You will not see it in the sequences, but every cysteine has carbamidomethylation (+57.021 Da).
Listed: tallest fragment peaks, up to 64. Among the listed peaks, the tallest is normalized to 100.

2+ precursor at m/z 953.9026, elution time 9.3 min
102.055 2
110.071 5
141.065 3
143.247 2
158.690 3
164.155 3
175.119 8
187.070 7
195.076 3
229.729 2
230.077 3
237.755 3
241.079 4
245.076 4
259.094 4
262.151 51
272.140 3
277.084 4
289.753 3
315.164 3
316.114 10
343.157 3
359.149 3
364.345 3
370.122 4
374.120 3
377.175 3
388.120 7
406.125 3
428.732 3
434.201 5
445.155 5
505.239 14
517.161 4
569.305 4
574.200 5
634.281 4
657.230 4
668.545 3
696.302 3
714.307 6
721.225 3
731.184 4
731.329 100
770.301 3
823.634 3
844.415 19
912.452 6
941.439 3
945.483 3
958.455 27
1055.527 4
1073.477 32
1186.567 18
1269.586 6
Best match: ADEEEM(ox)LDNLPEAGDSR, secure, 99%
Elemental formula: C75H119N21O35S | Monoisotopic mass: 1905.7898 Da | Intensity explained: 79% | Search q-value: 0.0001 | Neutral mass: 1905.791 Da | Order taken from the database: A1-D2
Fragment assignments:
m/z 102.055: immonium E
m/z 175.119: y1
m/z 187.070: b2
m/z 230.077: int DN
m/z 241.079: int EE-H2O
m/z 245.076: int DE
m/z 259.094: int EE
m/z 262.151: y2
m/z 277.084: int EM(ox)
m/z 316.114: b3
m/z 374.120: int DEE
m/z 377.175: y3
m/z 388.120: int EEM(ox)-H2O
m/z 406.125: int EEM(ox)
m/z 434.201: y4
m/z 445.155: b4
m/z 505.239: y5
m/z 574.200: b5
m/z 634.281: y6
m/z 714.307: y7-NH3
m/z 721.225: b6
m/z 731.329: y7
m/z 844.415: y8
m/z 941.439: y9-NH3
m/z 958.455: y9
m/z 1073.477: y10
m/z 1186.567: y11

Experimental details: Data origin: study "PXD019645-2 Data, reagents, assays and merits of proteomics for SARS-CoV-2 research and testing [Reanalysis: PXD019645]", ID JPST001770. Proteolysis was carried out with trypsin. Instrument = Orbitrap Fusion Lumos.